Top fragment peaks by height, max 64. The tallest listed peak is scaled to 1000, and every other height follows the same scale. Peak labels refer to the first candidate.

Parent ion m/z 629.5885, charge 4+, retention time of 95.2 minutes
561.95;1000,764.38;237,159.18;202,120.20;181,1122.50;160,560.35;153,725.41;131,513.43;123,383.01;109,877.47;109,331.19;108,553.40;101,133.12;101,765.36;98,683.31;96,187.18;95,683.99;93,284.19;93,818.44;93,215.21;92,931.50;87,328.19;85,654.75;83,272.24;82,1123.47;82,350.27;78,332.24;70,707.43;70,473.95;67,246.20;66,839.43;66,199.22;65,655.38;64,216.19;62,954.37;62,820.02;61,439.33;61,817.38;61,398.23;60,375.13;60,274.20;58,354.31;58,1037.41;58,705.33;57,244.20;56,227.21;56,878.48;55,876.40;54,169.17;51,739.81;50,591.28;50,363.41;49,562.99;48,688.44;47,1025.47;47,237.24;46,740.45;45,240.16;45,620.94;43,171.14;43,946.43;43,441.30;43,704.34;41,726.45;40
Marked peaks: y10++ at 561.95, b7+ at 764.38, Imm-W at 159.18, Imm-F at 120.20, y10+ or b20++ at 1122.50, b5+ at 560.35, y6+ at 725.41, y4+ or y9++ at 513.43, b7++ at 383.01, b8+ at 877.47, b7+ M+1 at 765.36, y12++ at 683.31, y11++ at 654.75, y2+ at 272.24, b3+ at 350.27, y7+ at 839.43, y8+ at 954.37, y14++ at 820.02, b8++ at 439.33, b9+ at 1037.41, b8+ M+1 at 878.48, y15++ at 876.40, y13++ at 739.81, y9+ at 1025.47, b2+ at 237.24, y6+ M+1 at 726.45
Assignment: HVLPLFGLC(cam)LGWPADNPDLKPR
Estimated confidence: 0.99
Calculated monoisotopic mass: 2514.3206 Da
Mass error: +1.7 ppm
Cleavages seen: 14 of 21
Measured neutral mass: 2514.325 Da

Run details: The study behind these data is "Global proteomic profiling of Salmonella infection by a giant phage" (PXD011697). The origin of the sample is Salmonella phage SPN3US. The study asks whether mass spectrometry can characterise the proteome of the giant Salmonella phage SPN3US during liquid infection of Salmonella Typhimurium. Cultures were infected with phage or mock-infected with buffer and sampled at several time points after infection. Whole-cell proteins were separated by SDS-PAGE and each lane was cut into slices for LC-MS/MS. The sample: material: cells; medium: M9CA medium with glucose. Digestion protease: trypsin. The measurements were made on Orbitrap Fusion Lumos. Fragments were measured at unit resolution, so match them within 0.5 m/z.